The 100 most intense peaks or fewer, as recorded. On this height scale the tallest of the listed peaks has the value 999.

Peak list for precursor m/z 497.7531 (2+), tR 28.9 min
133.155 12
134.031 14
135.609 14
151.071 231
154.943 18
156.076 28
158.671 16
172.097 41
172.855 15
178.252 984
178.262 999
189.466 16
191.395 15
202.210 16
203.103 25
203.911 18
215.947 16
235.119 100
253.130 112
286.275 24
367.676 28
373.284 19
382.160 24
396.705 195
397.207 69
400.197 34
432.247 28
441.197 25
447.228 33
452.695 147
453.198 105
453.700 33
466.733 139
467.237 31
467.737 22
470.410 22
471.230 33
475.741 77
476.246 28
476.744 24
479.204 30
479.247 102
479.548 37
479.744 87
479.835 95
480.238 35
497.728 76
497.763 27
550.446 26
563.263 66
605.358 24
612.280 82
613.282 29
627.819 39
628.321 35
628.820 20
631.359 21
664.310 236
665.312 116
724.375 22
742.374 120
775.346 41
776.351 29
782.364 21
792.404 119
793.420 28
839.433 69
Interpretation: TTKTYFPH, 0.99
Molecular formula: C47H67N11O13
Calculated monoisotopic mass: 993.4920 Da
Matched intensity: 25%
Cleavages seen: 7 of 7
Neutral mass: 993.492 Da
Order not shown by the fragments: none
Peak identities: 664.31 y5 | 396.71 y6^2 | 742.37 b6 | 792.40 y6 | 665.31 y5 isotope | 253.13 y2 | 235.12 y2-H2O | 839.43 b7 | 397.21 y6^2 isotope | 563.26 y4 | 400.20 y3 | 447.23 y7^2 | 156.08 y1 | 432.25 b4 | 203.10 b2 | 724.38 b6-H2O

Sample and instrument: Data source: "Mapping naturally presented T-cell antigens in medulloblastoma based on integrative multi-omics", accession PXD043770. The sample derives from Homo sapiens. Experimental condition: material: brain tumor tissue; clinical group: medulloblastoma; extract: HLA class I immunoprecipitation (W6/32). The peptides under study were measured in the absence of a protease digestion step. Instrument and fragmentation method: Orbitrap Fusion Lumos, CID.